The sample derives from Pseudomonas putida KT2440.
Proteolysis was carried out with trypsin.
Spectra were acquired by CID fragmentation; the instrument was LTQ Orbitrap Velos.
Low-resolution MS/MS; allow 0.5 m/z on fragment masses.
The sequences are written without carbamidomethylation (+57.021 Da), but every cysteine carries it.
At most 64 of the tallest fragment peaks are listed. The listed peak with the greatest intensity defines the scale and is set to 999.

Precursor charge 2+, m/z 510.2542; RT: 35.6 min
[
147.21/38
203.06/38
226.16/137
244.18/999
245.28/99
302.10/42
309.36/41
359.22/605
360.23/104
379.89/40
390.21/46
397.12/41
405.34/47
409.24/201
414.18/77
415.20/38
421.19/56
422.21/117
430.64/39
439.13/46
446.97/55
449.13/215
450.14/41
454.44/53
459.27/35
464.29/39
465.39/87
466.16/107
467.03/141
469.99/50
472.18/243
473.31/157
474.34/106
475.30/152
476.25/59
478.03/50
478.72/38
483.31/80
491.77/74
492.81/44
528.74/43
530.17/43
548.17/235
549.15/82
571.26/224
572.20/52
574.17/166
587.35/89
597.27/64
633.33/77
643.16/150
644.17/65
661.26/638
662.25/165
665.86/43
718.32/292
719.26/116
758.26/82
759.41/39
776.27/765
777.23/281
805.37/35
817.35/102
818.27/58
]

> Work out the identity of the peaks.
- y2 +PK, 244.18
- y3 +D, 359.22
- y4 +L, 472.18
- y5 +V, 571.26
- y6 +M(+15.99), 718.32
- y7 +V, 817.35
- y7 2+, 409.24
- b2 +SD, 203.06
- b3 +V, 302.10
- b4 +M(+15.99), 449.13
- b5 +V, 548.17
- b6 +L, 661.26
- b7 +D, 776.27
- y2-H2O, 226.16
- b5-H2O, 530.17
- b6-H2O, 643.16
- b7-H2O, 758.26
- y3 M+1, 360.23
- b4 M+1, 450.14
- b5 M+1, 549.15
- y5 M+1, 572.20
- b6-H2O M+1, 644.17
- b6 M+1, 662.25
- y6 M+1, 719.26
- b7-H2O M+1, 759.41
- b7 M+1, 777.23
- y7 M+1, 818.27

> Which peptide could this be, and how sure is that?
1) SDVM(+15.99)VLDPK | confident, 99%